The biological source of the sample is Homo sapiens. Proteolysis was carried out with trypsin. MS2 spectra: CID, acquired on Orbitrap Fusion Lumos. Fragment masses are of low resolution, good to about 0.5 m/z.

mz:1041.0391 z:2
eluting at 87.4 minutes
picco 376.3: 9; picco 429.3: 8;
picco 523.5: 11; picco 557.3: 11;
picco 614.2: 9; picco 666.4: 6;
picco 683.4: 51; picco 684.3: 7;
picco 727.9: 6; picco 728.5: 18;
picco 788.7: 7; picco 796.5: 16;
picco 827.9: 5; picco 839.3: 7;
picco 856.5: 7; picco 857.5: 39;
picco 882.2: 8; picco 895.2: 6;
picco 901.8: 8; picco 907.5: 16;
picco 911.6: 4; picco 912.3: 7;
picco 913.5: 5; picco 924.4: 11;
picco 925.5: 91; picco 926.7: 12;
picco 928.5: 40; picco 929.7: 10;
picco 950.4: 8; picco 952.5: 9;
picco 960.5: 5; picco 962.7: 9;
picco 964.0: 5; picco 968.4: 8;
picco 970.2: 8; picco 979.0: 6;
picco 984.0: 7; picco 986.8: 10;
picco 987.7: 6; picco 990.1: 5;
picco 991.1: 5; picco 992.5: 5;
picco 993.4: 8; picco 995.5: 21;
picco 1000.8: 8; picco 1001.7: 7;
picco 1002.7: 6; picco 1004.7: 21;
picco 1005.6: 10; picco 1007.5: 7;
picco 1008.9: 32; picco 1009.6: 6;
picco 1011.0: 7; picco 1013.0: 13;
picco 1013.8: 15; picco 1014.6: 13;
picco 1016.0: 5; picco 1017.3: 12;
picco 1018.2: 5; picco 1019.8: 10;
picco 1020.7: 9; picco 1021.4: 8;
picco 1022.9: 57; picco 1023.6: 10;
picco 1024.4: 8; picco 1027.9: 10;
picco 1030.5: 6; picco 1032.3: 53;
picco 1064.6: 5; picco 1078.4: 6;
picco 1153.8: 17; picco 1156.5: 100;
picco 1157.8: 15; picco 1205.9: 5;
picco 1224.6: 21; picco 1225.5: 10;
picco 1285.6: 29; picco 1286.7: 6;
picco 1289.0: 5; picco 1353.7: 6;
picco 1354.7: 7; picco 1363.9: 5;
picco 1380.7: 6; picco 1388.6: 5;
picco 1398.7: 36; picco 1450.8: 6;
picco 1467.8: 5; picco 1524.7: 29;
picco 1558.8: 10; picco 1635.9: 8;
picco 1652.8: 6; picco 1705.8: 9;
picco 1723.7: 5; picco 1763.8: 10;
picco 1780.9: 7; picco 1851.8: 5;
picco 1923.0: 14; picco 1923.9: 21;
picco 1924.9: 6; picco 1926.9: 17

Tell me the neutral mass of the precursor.
2080.064 Da, where the mass equals 2 times (m/z − 1.00728).

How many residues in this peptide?
The peptide has 14 residues.

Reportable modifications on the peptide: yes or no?
Yes, it has a TMT 6/10/11-plex tag on the N-terminus, carbamidomethylation on C12 and a TMT 6/10/11-plex tag on K14.

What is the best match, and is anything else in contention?
(+229.16)-AQQGNEALDEIC(+57.02)FK(+229.16) (firm)

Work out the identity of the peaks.
376.3 = y1, 429.3 = b2, 523.5 = y2, 557.3 = b3, 614.2 = b4, 666.4 = y3-NH3, 683.4 = y3, 684.3 = y3 isotope, 728.5 = b5, 796.5 = y4, 857.5 = b6, 882.2 = y13-H2O²⁺, 907.5 = y5-H2O, 911.6 = b7-NH3, 925.5 = y5, 926.7 = y5 isotope, 928.5 = b7, 1023.6 = b8-H2O, 1024.4 = b8-H2O isotope, 1032.3 = p-H2O²⁺, 1156.5 = b9, 1224.6 = y8, 1225.5 = y8 isotope, 1285.6 = b10, 1286.7 = b10 isotope, 1353.7 = y9, 1354.7 = y9 isotope, 1380.7 = b11-H2O, 1398.7 = b11, 1450.8 = y10-NH3, 1467.8 = y10, 1524.7 = y11, 1558.8 = b12, 1635.9 = y12-NH3, 1652.8 = y12, 1705.8 = b13, 1763.8 = y13-NH3, 1780.9 = y13

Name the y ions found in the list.
y1, y2, y3, y4, y5, y8, y9, y10, y11, y12 and y13.

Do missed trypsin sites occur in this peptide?
No, none.